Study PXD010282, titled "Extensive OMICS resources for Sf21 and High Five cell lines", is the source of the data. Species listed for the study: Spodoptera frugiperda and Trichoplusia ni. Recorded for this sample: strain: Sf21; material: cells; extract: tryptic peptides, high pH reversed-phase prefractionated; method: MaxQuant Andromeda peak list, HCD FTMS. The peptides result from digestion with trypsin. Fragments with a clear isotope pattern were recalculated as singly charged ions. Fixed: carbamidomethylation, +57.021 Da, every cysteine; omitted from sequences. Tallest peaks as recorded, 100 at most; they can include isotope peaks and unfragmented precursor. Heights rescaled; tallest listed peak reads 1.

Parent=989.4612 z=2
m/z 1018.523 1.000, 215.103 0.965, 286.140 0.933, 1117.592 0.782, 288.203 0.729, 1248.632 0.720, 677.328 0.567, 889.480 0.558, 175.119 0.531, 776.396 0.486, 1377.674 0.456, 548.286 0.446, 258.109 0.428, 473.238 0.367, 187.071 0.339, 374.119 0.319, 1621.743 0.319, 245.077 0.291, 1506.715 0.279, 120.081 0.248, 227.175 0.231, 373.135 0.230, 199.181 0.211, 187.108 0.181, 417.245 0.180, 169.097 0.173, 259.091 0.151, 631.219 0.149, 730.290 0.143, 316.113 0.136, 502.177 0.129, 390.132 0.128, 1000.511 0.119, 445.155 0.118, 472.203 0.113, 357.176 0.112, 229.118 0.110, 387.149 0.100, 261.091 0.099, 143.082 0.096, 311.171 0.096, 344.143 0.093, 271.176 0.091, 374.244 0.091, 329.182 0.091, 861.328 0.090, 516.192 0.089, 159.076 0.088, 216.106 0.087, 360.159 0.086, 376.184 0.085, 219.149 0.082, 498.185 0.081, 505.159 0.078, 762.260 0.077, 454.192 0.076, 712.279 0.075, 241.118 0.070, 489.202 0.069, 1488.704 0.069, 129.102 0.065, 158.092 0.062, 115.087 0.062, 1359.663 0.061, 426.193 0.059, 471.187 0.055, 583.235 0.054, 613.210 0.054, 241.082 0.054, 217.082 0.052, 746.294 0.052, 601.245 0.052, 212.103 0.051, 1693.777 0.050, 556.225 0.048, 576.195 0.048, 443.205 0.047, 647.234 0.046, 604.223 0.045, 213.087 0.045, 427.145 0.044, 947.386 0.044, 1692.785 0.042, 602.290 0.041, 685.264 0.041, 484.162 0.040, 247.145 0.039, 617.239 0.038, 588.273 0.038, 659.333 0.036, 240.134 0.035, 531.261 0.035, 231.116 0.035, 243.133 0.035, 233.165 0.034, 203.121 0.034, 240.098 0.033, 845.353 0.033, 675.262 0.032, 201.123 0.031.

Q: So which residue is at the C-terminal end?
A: Arginine, symbol R.

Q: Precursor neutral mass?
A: 1976.908 Da = 2 × (m/z − 1.00728).

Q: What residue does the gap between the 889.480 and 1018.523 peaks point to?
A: With a residue mass of 129.043, glutamate (E) matches the gap of 129.043.

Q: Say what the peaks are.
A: 115.09 internal-AA-CO | 143.08 internal-AA | 158.09 y1-NH3 | 159.08 internal-DA-CO | 175.12 y1 | 187.07 internal-DA | 187.11 a2 | 201.12 internal-VE-CO | 203.12 internal-MV-CO | 215.10 b2 | 216.11 b2+i | 217.08 internal-DE-CO | 229.12 internal-VE | 231.12 internal-MV | 241.08 internal-EE-H2O | 243.13 internal-EL | 245.08 internal-DE | 258.11 internal-DAA | 259.09 internal-EE | 261.09 internal-EM | 271.18 y2-NH3 | 286.14 b3 | 288.20 y2 | 316.11 internal-ADE | 329.18 a4 | 357.18 b4 | 360.16 internal-EMV | 373.14 internal-DAAD | 374.12 internal-DEE | 387.15 internal-AADE | 390.13 internal-EEM | 417.25 y3 | 445.16 internal-ADEE | 454.19 b5-H2O | 472.20 b5 | 489.20 internal-EEMV | 505.16 internal-DEEM | 531.26 y4-NH3 | 548.29 y4 | 583.24 b6-H2O | 601.25 b6 | 677.33 y5 | 712.28 b7-H2O | 730.29 b7 | 776.40 y6 | 861.33 b8 | 889.48 y7 | 1000.51 y8-H2O | 1018.52 y8 | 1117.59 y9 | 1248.63 y10 | 1359.66 y11-H2O | 1377.67 y11 | 1488.70 y12-H2O | 1506.72 y12 | 1621.74 y13 | 1692.79 y14 | 1693.78 y14+i

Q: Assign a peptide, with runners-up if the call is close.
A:
  VDAADEEMVELVEMEIR (high, 99%)

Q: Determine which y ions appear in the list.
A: y1, y2, y3, y4, y5, y6, y7, y8, y9, y10, y11, y12, y13 and y14.

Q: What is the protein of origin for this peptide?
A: Elongation factor Tu (LOC118266754, A0A2H1X2I4, Spodoptera frugiperda), residues 185 to 201.

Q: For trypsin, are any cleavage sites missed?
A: No missed sites.

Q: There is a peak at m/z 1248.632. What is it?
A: The signal at m/z 1248.632 is annotated y10: the last 10 residues (MVELVEMEIR), charge 1+.